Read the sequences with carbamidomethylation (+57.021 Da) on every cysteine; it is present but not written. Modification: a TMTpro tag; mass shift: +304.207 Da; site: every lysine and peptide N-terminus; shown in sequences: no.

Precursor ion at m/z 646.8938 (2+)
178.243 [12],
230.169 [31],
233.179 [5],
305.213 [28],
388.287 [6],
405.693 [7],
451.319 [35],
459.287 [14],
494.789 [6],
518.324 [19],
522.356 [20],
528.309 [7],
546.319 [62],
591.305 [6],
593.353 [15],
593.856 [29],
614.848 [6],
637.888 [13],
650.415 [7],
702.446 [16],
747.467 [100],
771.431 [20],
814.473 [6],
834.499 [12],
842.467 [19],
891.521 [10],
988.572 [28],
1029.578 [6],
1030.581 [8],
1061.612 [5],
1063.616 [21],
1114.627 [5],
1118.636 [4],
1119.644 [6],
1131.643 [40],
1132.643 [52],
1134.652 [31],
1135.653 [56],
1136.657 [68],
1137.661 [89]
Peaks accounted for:
y1 +K	451.32
y2 +A	522.36
y3 +Q	650.42
y4 +P	747.47
y5 +S	834.50
y6 +G	891.52
b2 +PG	459.29
b3 +S	546.32
b5 +PQ	771.43
b6 +A	842.47
b3-H2O	528.31
a3	518.32
a6	814.47
prec-H2O++	637.89
whole tag	305.21
Peptide call: PGSPQAK (99%)
PTMs: only the fixed ones; Chemical formula: C45[13C]14H99N11[15N]4O16; Error: -1.1 ppm; Backbone bonds with an ion: 6 of 6; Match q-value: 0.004

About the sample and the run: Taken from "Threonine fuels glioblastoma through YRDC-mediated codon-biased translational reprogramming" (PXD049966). Origin (species): Homo sapiens. The study asks how threonine and the tRNA t6A-modifying enzyme YRDC support elevated translation in glioblastoma stem cells. Proteomes of patient-derived glioblastoma stem cells grown in control or threonine-altered medium were compared using multiplexed TMTpro labelling. Sample conditions: strain: GSC456; material: glioblastoma stem cells; health: glioblastoma; fraction: 04. Digestion: trypsin. Instrument: Orbitrap Fusion Lumos, HCD.